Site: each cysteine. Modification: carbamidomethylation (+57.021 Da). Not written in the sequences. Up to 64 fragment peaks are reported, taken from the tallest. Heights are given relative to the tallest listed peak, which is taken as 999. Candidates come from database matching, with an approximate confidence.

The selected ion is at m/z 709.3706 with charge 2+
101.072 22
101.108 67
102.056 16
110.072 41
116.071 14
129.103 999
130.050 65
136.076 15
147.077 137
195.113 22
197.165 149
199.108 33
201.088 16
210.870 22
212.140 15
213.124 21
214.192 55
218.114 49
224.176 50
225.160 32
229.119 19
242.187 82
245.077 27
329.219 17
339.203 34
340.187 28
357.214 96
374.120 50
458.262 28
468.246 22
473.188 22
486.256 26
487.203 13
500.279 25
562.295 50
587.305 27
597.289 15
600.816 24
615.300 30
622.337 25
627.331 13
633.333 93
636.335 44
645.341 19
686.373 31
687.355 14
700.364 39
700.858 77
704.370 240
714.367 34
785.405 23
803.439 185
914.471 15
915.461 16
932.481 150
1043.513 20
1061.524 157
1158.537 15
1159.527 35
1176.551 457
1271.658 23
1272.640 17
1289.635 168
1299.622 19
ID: KIDEEVAARSTAQ
Posterior probability: 99%
Error: +4.1 ppm | Explained intensity: 67% | Bond coverage: 10 of 12 | Measured neutral mass: 1416.727 Da
Fragment matches: 1176.551 is y11, 704.370 is y7, 803.439 is y8, 1289.635 is y12, 1061.524 is y10, 932.481 is y9, 147.077 is y1, 357.214 is b3, 633.333 is y6, 242.187 is b2, 700.858 is precursor-NH3++, 101.108 is a1, 130.050 is y1-NH3, 214.192 is a2, 562.295 is y5, 224.176 is b2-H2O, 374.120 is int DEE, 218.114 is y2, 636.335 is b12++, 700.364 is precursor-H2O++, 1159.527 is y11-NH3, 714.367 is b6, 339.203 is b3-H2O, 225.160 is b2-NH3, 686.373 is a6, 615.300 is b5, 340.187 is b3-NH3, 458.262 is a4, 245.077 is int DE, 587.305 is a5, 486.256 is b4, 600.816 is b11++, 785.405 is b7, 1271.658 is b12, 468.246 is b4-H2O, 473.188 is int DEEV, 101.072 is immonium Q, 1043.513 is y10-H2O, 229.119 is int ID, 329.219 is a3, 201.088 is y2-NH3, 102.056 is immonium E, 915.461 is y9-NH3, 597.289 is b5-H2O, 914.471 is y9-H2O, 1158.537 is y11-H2O, 627.331 is b12-H2O++, 487.203 is int IDEE

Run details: Species: Macrostomum lignano. Peptides were generated by digestion with Lys-N. Spectra were acquired by HCD fragmentation; the instrument was Q Exactive.